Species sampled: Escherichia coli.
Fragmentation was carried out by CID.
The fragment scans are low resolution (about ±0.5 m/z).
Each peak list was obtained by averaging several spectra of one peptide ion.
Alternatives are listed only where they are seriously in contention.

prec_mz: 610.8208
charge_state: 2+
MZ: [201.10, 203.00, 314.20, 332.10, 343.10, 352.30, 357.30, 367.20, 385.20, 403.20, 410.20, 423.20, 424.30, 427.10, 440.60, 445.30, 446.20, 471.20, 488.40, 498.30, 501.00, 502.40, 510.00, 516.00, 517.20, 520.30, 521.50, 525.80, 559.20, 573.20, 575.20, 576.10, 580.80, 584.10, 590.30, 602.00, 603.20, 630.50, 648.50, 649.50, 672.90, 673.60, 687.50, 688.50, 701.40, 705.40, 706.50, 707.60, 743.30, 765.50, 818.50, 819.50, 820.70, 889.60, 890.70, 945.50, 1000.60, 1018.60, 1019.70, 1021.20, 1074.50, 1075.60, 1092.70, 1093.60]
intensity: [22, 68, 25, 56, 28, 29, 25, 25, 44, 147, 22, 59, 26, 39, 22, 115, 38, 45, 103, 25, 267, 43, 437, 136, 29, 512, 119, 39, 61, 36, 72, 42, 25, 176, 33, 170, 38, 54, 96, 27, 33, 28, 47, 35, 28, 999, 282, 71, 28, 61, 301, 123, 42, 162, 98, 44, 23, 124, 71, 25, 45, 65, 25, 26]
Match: AMEAIGKPFEK
Match probability: 0.99
Lower-ranked matches: none in contention
Bonds covered: 9 of 10
Source protein: Cytochrome c-552 (nrfA, P0ABK9)
Protein positions: 188-198
Order not fixed by the main ion series: A1-M2
Fragment matches: 314.20 [b3-18]; 332.10 [b3]; 385.20 [b4-18]; 403.20 [b4]; 423.20 [y3]; 445.30 [y8^2]; 498.30 [b5-18]; 501.00 [y9-18^2]; 510.00 [y9^2]; 520.30 [y4]; 573.20 [b6]; 602.00 [p-18^2]; 648.50 [y5]; 649.50 [y5+i]; 687.50 [y6-18]; 701.40 [b7]; 705.40 [y6]; 706.50 [y6+i]; 818.50 [y7]; 819.50 [y7+i]; 889.60 [y8]; 890.70 [y8+i]; 945.50 [b9]; 1000.60 [y9-18]; 1018.60 [y9]; 1019.70 [y9+i]; 1074.50 [b10]